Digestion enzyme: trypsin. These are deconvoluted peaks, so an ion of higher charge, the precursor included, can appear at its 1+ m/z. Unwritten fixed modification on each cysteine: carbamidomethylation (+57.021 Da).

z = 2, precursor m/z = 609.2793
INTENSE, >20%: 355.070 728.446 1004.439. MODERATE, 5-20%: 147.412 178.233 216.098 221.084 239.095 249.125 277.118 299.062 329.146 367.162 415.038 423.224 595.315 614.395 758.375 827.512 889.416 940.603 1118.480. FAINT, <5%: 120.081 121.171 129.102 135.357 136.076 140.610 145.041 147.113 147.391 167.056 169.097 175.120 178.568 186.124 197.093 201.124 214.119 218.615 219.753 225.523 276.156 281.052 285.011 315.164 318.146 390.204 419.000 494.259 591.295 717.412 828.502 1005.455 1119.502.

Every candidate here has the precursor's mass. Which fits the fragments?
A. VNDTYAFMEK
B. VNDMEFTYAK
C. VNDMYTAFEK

The answer is C, VNDMYTAFEK. Matched fragment ions of the b and y series: 7 for A, 8 for B and 11 for C.

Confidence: confident
Ion assignments: 120.081 (imm(F)), 129.102 (y1-H2O), 136.076 (imm(Y)), 147.113 (y1), 186.124 (a2), 197.093 (b2-NH3), 214.119 (b2), 276.156 (y2), 329.146 (b3), 423.224 (y3), 494.259 (y4), 595.315 (y5), 758.375 (y6), 889.416 (y7), 1004.439 (y8), 1118.480 (y9)